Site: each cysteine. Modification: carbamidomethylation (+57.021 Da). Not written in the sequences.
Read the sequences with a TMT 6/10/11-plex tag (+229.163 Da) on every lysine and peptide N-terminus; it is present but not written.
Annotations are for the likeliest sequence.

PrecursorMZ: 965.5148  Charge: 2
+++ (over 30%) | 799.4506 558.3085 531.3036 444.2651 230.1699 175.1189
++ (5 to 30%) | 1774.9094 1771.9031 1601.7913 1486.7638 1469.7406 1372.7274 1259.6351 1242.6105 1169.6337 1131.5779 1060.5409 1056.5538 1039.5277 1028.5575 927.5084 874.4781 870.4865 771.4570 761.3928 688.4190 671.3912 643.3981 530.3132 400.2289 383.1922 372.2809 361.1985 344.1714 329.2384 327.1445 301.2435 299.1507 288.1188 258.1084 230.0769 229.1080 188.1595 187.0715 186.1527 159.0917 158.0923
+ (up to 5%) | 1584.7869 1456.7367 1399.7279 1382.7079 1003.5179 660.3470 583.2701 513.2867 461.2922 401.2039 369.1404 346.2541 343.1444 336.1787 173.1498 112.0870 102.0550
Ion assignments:
* 102.0550 = immonium E
* 112.0870 = immonium R-NH3
* 158.0923 = y1-NH3
* 159.0917 = immonium W
* 175.1189 = y1
* 187.0715 = GE internal
* 230.0769 = DN internal
* 230.1699 = cleaved tag
* 258.1084 = AGE internal
* 288.1188 = TEG internal
* 301.2435 = a1
* 329.2384 = b1
* 344.1714 = y2-NH3
* 361.1985 = y2
* 401.2039 = GELT internal
* 444.2651 = b2
* 530.3132 = a3
* 531.3036 = y4
* 558.3085 = b3
* 643.3981 = a4
* 660.3470 = y5
* 671.3912 = b4
* 761.3928 = y6
* 771.4570 = a5
* 799.4506 = b5
* 870.4865 = b6
* 874.4781 = y7
* 927.5084 = b7
* 1003.5179 = y8
* 1028.5575 = a8
* 1039.5277 = b8-NH3
* 1056.5538 = b8
* 1060.5409 = y9
* 1131.5779 = y10
* 1169.6337 = b9
* 1242.6105 = y11-NH3
* 1259.6351 = y11
* 1372.7274 = y12
* 1382.7079 = b11-NH3
* 1399.7279 = b11
* 1456.7367 = b12
* 1469.7406 = y13-NH3
* 1486.7638 = y13
* 1601.7913 = y14
Likeliest peptide: VDNIQAGELTEGIWR
Conf.: 99%
Matched intensity: 88%
Bonds covered: 14 of 14
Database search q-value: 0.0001
Protein's organism: Homo sapiens
Neutral mass: 1929.015 Da
Order not fixed by the main ion series: none

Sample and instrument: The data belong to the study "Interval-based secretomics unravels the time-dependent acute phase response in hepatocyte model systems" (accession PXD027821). The biological source of the sample is Homo sapiens. Secretomes dried, processed by SP3, digested with trypsin/LysC, TMT-labelled, pooled, high-pH reversed-phase fractionated into 8 fractions; nanoLC C18 50 cm, DDA on Q Exactive Plus or Orbitrap Fusion Lumos. The sample: material: secretome (cell culture supernatant). For digestion, trypsin was used.